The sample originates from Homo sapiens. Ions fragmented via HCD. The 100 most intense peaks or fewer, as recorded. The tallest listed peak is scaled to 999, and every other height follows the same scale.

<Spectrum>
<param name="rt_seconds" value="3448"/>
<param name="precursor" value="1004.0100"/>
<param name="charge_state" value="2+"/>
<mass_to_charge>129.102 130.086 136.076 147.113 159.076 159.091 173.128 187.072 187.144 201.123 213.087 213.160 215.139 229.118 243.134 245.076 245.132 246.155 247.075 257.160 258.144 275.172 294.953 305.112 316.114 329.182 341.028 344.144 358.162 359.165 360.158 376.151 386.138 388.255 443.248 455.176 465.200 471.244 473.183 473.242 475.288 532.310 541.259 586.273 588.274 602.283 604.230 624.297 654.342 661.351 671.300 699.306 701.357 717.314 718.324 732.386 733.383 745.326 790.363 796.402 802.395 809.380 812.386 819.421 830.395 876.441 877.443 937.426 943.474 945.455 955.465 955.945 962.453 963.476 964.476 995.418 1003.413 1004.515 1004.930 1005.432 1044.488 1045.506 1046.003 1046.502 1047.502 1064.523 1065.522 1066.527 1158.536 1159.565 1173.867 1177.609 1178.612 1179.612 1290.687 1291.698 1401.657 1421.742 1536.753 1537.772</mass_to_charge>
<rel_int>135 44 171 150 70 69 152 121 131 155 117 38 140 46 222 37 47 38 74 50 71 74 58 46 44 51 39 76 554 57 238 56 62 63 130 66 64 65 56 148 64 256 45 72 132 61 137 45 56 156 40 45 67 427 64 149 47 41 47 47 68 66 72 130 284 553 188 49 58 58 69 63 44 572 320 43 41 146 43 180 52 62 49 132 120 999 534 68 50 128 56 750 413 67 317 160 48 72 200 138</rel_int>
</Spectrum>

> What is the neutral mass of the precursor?
By the relation M = (m/z − 1.00728) × 2, M is 2006.005 Da.

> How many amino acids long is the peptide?
Length: 19 residues.

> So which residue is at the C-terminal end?
Lysine (K)

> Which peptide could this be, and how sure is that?
LEDIDMLLTSGSAEGSLQK
Confidence: high, 90%

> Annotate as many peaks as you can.
y11 (1064.52), y12 (1177.61), y10 (963.48), b3 (358.16), y9 (876.44), y11 isotope (1065.52), b6 (717.31), y12 isotope (1178.61), y10 isotope (964.48), y13 (1290.69), b7 (830.40), y5 (532.31), internal-IDM (360.16), b2 (243.13), y15 (1536.75), y9 isotope (877.44), y13 isotope (1291.70), y6 (661.35), internal-SL (201.12), internal-SL-CO (173.13), y1 (147.11), y7 (732.39), internal-IDML (473.24), a2 (215.14), y1-H2O (129.10), y11-H2O (1046.50), y8 (819.42), a4 (443.25), internal-EG (187.07), y11-H2O isotope (1047.50), internal-DID (344.14), y2 (275.17), internal-DM (247.08), b5 (586.27), b7-H2O (812.39), y14 (1421.74), y2-NH3 (258.14), internal-SA (159.08), y11 2nd isotope (1066.53), y8-NH3 (802.40), y12 2nd isotope (1179.61), b4 (471.24), y4 (475.29), y3 (388.26), b8 (943.47), y10-H2O (945.46), b3 isotope (359.17), internal-SLQ (329.18), y2-H2O (257.16), y7 isotope (733.38), internal-ML (245.13), internal-DI (229.12), b6-H2O (699.31), y1-NH3 (130.09), internal-ED (245.08)

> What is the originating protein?
Outer dynein arm-docking complex subunit 4 (ODAD4, Q96NG3), residues 278 to 296.